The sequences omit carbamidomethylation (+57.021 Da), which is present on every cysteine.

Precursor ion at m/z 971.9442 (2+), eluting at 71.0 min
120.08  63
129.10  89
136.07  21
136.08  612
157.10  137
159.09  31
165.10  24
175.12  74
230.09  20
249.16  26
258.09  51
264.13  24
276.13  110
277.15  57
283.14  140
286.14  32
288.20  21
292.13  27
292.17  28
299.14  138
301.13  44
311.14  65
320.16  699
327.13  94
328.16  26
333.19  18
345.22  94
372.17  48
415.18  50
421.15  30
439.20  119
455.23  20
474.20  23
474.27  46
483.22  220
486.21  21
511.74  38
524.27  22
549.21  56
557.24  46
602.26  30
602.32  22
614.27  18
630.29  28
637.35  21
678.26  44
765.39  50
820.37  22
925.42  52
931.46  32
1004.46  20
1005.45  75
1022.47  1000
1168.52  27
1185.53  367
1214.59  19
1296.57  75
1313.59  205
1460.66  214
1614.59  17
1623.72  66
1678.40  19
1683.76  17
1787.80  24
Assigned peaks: 175.12 y1 +R, 288.20 y2 +L, 345.22 y3 +G, 474.27 y4 +E, 602.32 y5 +Q, 765.39 y6 +Y, 925.42 y7 +C, 1022.47 y8 +P, 511.74 y8++, 1185.53 y9 +Y, 1313.59 y10 +Q, 1460.66 y11 +F, 1623.72 y12 +Y, 157.10 b1 +(carb)-L, 320.16 b2 +Y, 483.22 b3 +Y, 630.29 b4 +F, 1004.46 y8-H2O, 1005.45 y8-NH3, 1296.57 y10-NH3, 129.10 a1, 292.17 a2, 455.23 a3, 230.09 PC-CO internal, 258.09 PC internal, 264.13 QY-CO internal, 276.13 FQ internal, 283.14 YF-CO internal, 292.13 QY internal, 299.14 YY-CO internal, 311.14 YF internal, 327.13 YY internal, 421.15 YPC internal, 439.20 YFQ internal, 474.20 YYF internal, 549.21 QYPC internal, 602.26 YYFQ internal, 678.26 PCYQE internal, 120.08 immonium F, 136.08 immonium Y
Best hit: (carb)-LYYFQYPCYQEGLR
Confidence: 99%
PTMs: carbamylation on the N-terminus; Molecular formula: C91H123N21O25S; Theoretical neutral mass: 1941.8720 Da; Explained intensity: 89%; Bond coverage: 13 of 13; Observed mass: 1941.874 Da; Order not shown by the fragments: none

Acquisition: Sample origin: Homo sapiens. Recorded for this sample: clinical group: histologically normal; time: adult; material: monocytes; extract: basic reversed-phase peptide fractionation; method: basic reversed-phase fractionation, LTQ Orbitrap Elite; fraction: 16. Protease for the digest: trypsin. How were the ions fragmented? By HCD.